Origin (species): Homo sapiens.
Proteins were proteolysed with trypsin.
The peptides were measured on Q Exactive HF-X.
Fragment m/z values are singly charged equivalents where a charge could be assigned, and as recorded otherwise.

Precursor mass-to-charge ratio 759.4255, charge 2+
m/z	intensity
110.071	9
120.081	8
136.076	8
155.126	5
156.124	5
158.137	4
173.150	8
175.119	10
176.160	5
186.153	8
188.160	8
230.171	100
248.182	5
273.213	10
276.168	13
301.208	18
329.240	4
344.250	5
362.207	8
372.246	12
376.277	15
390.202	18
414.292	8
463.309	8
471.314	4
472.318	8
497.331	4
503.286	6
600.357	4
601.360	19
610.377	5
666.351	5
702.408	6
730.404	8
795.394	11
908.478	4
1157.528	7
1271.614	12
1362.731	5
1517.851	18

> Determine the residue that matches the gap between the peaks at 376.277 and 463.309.
The peaks are 87.032 apart, matching serine (S) with residue mass 87.032.

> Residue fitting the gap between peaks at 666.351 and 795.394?
The gap amounts to 129.043; the matching residue is glutamate (E) at residue mass 129.043.

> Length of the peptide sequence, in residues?
Number of residues: 8.

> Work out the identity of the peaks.
y_1 +K(+229.16) 376.277, y_2 +S 463.309, y_3 +F 610.377, b_1 +(+229.16)-C(+57.02) 390.202, b_2 +I 503.286, b_3 +Y 666.351, b_4 +E 795.394, b_5 +I 908.478, a_1 362.207, parent 1517.851, imm(F) 120.081, imm(Y) 136.076, intact tag 230.171

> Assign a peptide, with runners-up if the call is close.
(+229.16)-C(+57.02)IYEIFSK(+229.16) (prob. 0.99)

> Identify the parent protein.
G/T mismatch-specific thymine DNA glycosylase (TDG, Q13569), residues 233 to 240.

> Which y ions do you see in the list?
y1, y2 and y3.